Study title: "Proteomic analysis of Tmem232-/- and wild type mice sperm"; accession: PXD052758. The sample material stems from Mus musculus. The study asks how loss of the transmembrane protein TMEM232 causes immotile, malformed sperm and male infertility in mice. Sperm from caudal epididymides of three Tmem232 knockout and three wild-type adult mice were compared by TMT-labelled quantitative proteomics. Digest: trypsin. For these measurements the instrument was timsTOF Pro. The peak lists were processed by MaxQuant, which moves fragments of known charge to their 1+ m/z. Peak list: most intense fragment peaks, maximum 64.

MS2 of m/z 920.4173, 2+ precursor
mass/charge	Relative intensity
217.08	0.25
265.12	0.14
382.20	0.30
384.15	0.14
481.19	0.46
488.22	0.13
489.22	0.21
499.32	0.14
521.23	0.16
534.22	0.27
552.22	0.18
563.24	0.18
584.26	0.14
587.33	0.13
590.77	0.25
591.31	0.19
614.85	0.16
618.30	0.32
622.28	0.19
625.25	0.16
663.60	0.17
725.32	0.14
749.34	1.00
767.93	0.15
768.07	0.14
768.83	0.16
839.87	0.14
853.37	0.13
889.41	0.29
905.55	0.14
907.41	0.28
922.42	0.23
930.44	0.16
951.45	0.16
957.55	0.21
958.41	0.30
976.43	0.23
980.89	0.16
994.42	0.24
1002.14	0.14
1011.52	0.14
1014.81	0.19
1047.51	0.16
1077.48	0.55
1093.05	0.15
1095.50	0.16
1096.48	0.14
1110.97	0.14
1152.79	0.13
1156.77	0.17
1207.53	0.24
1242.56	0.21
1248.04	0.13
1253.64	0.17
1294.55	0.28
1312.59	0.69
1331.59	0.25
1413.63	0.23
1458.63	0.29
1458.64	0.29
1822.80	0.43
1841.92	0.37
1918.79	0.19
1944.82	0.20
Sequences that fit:
* SVFHFMGTSTFSEYTV (probable, 90%)
Molecular formula: C85H118N18O26S | Monoisotopic mass: 1838.8185 Da | Explained intensity: 25% | Bond coverage: 6 of 15
Interpreted peaks: y(3) (382.20) | b(5) (618.30) | b(6) (749.34) | b(8)-H2O (889.41) | b(8) (907.41) | b(9)-H2O (976.43) | b(10)-H2O (1077.48) | b(10) (1095.50) | b(11) (1242.56) | b(13) (1458.63)